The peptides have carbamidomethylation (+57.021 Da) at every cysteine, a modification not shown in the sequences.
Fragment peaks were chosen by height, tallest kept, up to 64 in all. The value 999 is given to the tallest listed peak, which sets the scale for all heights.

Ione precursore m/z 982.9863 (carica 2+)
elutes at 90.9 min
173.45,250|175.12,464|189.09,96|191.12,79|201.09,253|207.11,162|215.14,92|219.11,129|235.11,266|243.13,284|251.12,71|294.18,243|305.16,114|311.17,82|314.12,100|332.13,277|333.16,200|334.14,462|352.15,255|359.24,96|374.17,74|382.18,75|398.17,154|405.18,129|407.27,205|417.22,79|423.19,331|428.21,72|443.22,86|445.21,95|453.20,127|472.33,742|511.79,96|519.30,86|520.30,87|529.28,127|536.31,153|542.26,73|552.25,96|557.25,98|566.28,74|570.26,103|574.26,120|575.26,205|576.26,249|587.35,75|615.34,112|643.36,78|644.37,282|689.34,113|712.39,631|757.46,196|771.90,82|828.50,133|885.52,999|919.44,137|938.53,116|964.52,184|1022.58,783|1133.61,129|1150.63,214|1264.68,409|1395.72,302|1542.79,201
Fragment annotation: y1+ at 175.12, y3+ at 359.24, y4+ at 472.33, y5+ at 587.35, y6+ at 644.37, y7+ at 757.46, y8+ at 828.50, y9+ at 885.52, y10+ at 1022.58, y10++ at 511.79, y11+ at 1150.63, y12+ at 1264.68, y13+ at 1395.72, y14+ at 1542.79, y14++ at 771.90, b2+ at 189.09, b3+ at 352.15, b4+ at 423.19, b5+ at 570.26, y11-NH3+ at 1133.61, b3-H2O+ at 334.14, b4-H2O+ at 405.18, b5-H2O+ at 552.25, a5+ at 542.26, internal AF-CO at 191.12, internal YA-CO at 207.11, internal AF at 219.11, internal YA at 235.11, internal YAF at 382.18
Peptide: STYAFMNQHGALGDLALR
Est. probability: 99%
Other possibilities: none in contention
Modifications: none; Elemental formula: C86H133N25O26S; Mass error: +0.3 ppm; Share of listed intensity explained: 58%; Bonds covered: 15 of 17; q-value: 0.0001; Order taken from the database: S1-T2, A16-L17

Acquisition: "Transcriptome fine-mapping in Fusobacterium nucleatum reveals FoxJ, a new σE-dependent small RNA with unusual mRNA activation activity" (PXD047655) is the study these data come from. Species sampled: Fusobacterium nucleatum subsp. nucleatum ATCC 23726. Sample conditions: strain: ATCC 23726; material: cells; genome: NZ_CP028109.1. Proteins were proteolysed with trypsin. Fragmentation by HCD; spectra measured on Orbitrap Fusion.